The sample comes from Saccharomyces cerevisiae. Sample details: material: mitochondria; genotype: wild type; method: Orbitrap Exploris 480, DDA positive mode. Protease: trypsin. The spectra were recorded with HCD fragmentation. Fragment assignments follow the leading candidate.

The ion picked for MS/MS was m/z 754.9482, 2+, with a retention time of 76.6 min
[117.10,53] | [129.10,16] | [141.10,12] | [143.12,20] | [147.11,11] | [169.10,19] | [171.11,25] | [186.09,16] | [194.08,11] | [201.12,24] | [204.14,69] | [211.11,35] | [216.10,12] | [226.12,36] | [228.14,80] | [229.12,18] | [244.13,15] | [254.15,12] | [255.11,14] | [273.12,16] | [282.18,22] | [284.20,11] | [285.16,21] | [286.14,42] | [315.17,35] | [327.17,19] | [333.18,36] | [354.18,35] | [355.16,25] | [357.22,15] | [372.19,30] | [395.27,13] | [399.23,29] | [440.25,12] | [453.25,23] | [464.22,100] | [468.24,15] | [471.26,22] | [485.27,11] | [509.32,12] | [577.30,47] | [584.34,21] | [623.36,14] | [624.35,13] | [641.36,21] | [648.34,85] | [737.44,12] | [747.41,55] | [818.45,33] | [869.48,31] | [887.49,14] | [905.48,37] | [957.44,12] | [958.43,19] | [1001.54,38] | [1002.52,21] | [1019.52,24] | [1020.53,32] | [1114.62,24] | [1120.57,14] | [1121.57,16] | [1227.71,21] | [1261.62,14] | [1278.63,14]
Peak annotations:
ion	m/z
y9	1001.54
y10 +I	1114.62
y11 +L	1227.71
b2 +AP	169.10
b3 +I	282.18
b4 +L	395.27
a2	141.10
Peptide call: APILINNLLDSGIR
Confidence: fairly high, 90%
Alternatives: none close
PTMs: none | Molecular formula: C67H117N19O20 | Intensity explained: 9% | Backbone bonds with an ion: 4 of 13 | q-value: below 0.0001 | Measured neutral mass: 1507.882 Da